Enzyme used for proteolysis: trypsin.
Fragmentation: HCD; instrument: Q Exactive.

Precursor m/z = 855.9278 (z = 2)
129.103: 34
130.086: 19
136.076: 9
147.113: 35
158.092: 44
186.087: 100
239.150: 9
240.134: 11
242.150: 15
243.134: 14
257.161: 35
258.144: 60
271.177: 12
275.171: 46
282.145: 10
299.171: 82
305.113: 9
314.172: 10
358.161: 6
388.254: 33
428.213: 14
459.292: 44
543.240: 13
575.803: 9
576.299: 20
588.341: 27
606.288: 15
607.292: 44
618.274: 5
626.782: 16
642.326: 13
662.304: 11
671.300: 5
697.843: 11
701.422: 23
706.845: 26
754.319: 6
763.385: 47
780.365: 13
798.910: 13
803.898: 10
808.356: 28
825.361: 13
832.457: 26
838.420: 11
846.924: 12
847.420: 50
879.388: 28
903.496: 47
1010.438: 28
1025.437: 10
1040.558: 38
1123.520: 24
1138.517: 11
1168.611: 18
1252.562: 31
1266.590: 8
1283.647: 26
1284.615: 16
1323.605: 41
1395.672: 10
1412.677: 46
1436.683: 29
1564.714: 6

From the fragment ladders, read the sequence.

The neutral mass calculated from the precursor m/z 855.9278 and charge 2+ is 1709.841 Da.

Reading the y ions from the C-terminus, with water plus a proton (19.018) as the start:
y1 147.113: +128.095 = K
y2 275.171: +128.058 = Q
y3 388.254: +113.083 = L/I
y4 459.292: +71.038 = A
y5 588.341: +129.049 = E
y6 701.422: +113.081 = L/I
y7 832.457: +131.035 = M
y8 903.496: +71.039 = A
y9 1040.558: +137.062 = H
y10 1168.611: +128.053 = Q
y11 1283.647: +115.036 = D
y12 1412.677: +129.030 = E
From the final y ion to the full peptide (MH+): 298.17 = a stretch that the mass alone does not identify

The b series is read from the N-terminus and starts from a proton (1.007):
b2 186.087: +185.080 = a gap that could be A + N, or G + Q
b3 299.171: +113.084 = L/I
b4 428.213: +129.042 = E
b5 543.240: +115.027 = D
b6 671.300: +128.060 = Q
b7 808.356: +137.056 = H
b8 879.388: +71.032 = A
b9 1010.438: +131.050 = M
b10 1123.520: +113.082 = L/I
b11 1252.562: +129.042 = E
b12 1323.605: +71.043 = A
b13 1436.683: +113.078 = L/I
The gap from the last b ion to the whole peptide (MH+, less water) is 256.15, which corresponds to a gap that could be K + Q

Partial sequence: [gap 185.080]LEDQHAMLEALQK. L is written for L/I.

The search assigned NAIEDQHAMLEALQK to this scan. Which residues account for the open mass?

185.080 = NA (calculated 185.080)
The peptide's calculated mass is 1709.841 Da.

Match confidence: very strong
Interpreted peaks: 147.11 is y1 | 275.17 is y2 | 388.25 is y3 | 459.29 is y4 | 588.34 is y5 | 701.42 is y6 | 832.46 is y7 | 903.50 is y8 | 1040.56 is y9 | 1168.61 is y10 | 1283.65 is y11 | 642.33 is y11++ | 1412.68 is y12 | 706.85 is y12++ | 763.39 is y13++ | 798.91 is y14++ | 186.09 is b2 | 299.17 is b3 | 428.21 is b4 | 543.24 is b5 | 671.30 is b6 | 808.36 is b7 | 879.39 is b8 | 1010.44 is b9 | 1123.52 is b10 | 1252.56 is b11 | 626.78 is b11++ | 1323.61 is b12 | 662.30 is b12++ | 1436.68 is b13 | 129.10 is y1-H2O | 130.09 is y1-NH3 | 257.16 is y2-H2O | 258.14 is y2-NH3 | 575.80 is y10-H2O++ | 576.30 is y10-NH3++ | 1395.67 is y12-NH3 | 697.84 is y12-H2O++ | 282.15 is b3-NH3 | 618.27 is b11-NH3++ | 158.09 is a2 | 271.18 is a3 | 780.37 is a7 | 846.92 is p-H2O++ | 847.42 is p-NH3++ | 242.15 is int. LQ | 243.13 is int. IE | 314.17 is int. AIE | 358.16 is int. IED